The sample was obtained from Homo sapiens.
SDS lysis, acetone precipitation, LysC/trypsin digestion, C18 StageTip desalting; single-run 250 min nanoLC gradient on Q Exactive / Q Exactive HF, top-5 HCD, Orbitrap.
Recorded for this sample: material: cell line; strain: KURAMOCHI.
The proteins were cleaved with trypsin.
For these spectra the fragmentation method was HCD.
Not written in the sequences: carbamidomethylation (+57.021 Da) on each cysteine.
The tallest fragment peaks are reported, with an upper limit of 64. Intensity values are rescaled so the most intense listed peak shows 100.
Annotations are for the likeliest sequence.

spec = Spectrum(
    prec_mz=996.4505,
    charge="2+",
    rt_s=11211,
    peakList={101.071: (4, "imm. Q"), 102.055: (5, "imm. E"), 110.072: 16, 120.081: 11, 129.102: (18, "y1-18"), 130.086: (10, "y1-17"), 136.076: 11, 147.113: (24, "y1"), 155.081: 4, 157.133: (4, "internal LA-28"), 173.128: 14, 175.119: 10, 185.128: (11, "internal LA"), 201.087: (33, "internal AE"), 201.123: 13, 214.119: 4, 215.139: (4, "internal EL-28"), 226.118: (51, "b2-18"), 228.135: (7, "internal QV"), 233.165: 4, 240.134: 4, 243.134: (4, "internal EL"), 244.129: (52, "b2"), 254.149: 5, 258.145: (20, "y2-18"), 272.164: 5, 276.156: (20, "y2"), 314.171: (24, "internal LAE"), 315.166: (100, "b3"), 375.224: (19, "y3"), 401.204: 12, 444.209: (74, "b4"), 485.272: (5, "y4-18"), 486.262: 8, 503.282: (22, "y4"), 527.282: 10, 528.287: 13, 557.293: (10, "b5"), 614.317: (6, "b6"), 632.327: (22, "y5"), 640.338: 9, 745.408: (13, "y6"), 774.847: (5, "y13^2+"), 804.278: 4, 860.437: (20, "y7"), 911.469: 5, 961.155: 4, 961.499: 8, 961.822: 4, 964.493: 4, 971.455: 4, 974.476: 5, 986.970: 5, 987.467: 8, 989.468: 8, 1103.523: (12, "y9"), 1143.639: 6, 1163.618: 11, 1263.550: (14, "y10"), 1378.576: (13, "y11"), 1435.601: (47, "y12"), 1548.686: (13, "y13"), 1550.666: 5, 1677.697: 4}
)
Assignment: [Carbamyl]-SLAELGDCNEDLEQVEK 0.99
Formula: C80H130N22O35S
Mass error: +3.8 ppm
Source protein: Spondin-1 (SPON1, Q9HCB6)
Residues: 643-659
Protein's organism: Homo sapiens
Observed mass: 1990.886 Da
Order not shown by the fragments: S1-L2, N9-E10